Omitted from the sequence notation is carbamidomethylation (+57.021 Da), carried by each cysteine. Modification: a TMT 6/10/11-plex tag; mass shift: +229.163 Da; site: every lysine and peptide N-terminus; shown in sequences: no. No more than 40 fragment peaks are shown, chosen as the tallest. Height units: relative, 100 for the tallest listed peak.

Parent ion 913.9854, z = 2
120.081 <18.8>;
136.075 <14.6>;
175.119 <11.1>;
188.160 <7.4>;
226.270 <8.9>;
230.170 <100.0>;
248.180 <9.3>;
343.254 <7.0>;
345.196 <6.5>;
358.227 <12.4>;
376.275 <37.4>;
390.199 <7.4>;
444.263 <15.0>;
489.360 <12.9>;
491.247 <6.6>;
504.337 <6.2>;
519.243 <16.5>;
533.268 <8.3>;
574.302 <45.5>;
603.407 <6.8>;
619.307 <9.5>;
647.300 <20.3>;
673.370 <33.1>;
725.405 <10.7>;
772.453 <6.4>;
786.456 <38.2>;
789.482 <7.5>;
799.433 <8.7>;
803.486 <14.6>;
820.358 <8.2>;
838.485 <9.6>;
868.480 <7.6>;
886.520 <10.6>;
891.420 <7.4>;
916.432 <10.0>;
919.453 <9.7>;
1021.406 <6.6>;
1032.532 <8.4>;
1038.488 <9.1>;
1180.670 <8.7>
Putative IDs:
* CEQPFFWNIK - very strong, 99%
Modified residues: only the fixed ones
Elemental formula: C81[13C]8H129N17[15N]2O20S
Matched intensity: 46%
Cleavages seen: 8 of 9
Protein match: WD repeat and FYVE domain-containing protein 1 (WDFY1, Q8IWB7)
Residues: 290-299
Measured neutral mass: 1825.956 Da
Order taken from the database: P4-F5
Marked peaks:
120.08: imm F
230.17: whole tag
376.28: y1
390.20: b1
489.36: y2
491.25: a2
519.24: b2
603.41: y3
619.31: a3
647.30: b3
772.45: y4-NH3
789.48: y4
891.42: b5
1038.49: b6
1180.67: y7

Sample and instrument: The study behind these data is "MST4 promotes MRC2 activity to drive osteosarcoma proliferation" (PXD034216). The sample was obtained from Homo sapiens. Recorded for this sample: strain: SaOS-2; material: osteosarcoma cells; tmt mix: MST4 overexpression and empty vector control, three replicates each. Digestion was done with trypsin. Which instrument and fragmentation? Orbitrap Fusion and HCD.